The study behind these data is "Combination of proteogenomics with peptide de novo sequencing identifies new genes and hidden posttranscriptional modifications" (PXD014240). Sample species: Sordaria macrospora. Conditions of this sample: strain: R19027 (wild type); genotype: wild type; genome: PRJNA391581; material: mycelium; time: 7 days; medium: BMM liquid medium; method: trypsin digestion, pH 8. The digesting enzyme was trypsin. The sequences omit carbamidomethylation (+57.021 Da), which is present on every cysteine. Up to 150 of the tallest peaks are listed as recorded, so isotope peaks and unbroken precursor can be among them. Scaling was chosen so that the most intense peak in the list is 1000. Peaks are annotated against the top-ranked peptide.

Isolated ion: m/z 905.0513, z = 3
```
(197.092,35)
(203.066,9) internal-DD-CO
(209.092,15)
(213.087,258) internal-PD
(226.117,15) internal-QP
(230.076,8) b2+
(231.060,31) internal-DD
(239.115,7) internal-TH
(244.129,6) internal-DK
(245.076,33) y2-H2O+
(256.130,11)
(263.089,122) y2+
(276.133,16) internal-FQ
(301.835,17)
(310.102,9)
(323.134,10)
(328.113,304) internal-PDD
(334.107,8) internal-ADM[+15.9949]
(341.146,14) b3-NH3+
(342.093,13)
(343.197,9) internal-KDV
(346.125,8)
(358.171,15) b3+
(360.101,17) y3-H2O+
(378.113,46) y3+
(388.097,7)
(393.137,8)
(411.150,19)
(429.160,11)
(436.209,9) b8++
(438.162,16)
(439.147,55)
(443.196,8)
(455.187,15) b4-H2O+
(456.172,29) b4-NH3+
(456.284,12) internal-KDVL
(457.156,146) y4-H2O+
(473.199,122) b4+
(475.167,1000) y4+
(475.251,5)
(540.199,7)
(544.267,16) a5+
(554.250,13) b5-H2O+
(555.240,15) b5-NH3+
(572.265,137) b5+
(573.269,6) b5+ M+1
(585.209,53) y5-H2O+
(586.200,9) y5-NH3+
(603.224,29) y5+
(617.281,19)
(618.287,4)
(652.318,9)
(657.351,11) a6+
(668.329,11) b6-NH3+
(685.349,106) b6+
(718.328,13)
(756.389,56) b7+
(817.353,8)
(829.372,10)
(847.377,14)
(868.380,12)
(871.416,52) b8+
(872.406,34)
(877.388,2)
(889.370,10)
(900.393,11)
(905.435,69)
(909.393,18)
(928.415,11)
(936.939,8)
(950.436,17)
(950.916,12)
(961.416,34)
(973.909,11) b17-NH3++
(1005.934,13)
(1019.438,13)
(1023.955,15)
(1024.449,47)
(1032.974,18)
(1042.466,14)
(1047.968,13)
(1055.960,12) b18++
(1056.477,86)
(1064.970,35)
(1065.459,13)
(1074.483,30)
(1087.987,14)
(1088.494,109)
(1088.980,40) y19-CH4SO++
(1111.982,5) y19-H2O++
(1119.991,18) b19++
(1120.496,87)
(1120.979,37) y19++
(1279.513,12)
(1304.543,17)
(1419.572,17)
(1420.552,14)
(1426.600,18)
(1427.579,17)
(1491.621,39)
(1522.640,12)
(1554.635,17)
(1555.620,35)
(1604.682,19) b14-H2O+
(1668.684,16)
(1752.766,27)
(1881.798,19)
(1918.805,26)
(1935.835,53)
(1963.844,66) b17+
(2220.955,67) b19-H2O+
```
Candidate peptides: {"NDKDVLADM[+15.9949]M[+15.9949]LNETHGFFQPDDE": "99%"}
Precursor mass error: +0.0 ppm; Intensity explained: 68%; Bond coverage: 12 of 22; Source protein: HPt domain-containing protein (SMACR_06235, A0A8S8ZMH7); Location: 137-159; Species: Sordaria macrospora; Neutral mass: 2712.132 Da